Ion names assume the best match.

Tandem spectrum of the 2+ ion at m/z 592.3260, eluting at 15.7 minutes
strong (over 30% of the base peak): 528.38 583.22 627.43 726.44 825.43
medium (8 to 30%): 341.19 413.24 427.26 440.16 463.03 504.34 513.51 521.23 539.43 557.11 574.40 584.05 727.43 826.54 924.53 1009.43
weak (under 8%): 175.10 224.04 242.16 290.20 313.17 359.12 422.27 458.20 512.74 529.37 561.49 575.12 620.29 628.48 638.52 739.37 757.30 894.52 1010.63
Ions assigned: y_1 175.10 | y_2 290.20 | y_3 427.26 | y_4 528.38 | y_5 627.43 | y_6 726.44 | y_7 825.43 | y_7++ 413.24 | y_8 924.53 | y_8++ 463.03 | y_9++ 513.51 | b_4 359.12 | b_5 458.20 | b_6 557.11 | b_8 757.30 | b_9 894.52 | b_10 1009.43 | y_9-H2O++ 504.34 | b_3-H2O 242.16 | b_4-H2O 341.19 | b_5-H2O 440.16 | b_6-H2O 539.43 | b_7-H2O 638.52 | b_8-H2O 739.37 | parent-H2O++ 583.22 | y_6 13C 727.43 | y_7 13C 826.54
Peptide: GTTVVVVTHDR
ID confidence: 99%
Modifications: none
Mass error: +1.5 ppm
Backbone bonds with an ion: 9 of 10
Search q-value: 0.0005
Protein match: Cell division ATP-binding protein FtsE (ftsE, A0A1F2PG93)
Organism: Acetobacterium wieringae
Neutral mass: 1182.637 Da
Stretches of unproven order: G1-T2

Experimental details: The study's record names Acetobacterium wieringae and Anaerotignum neopropionicum DSM 3847. Sample conditions: strain: Acetobacterium wieringae strain JM + Anaerotignum neopropionicum DSM 3847; material: cell pellet; treatment: carbon monoxide with 20 mM acetate; medium: basal medium with 1 mM formate, 0.1 g/L yeast extract, 20 mM acetate, CO/N2/CO2 (50:30:20) headspace; time: day 15; extract: SDS lysate, in-gel trypsin digest; fraction: gel slice 3. Digestion: trypsin. MS/MS on LTQ Orbitrap, fragmentation by CID. MS2 resolution: low (0.5 m/z tolerance).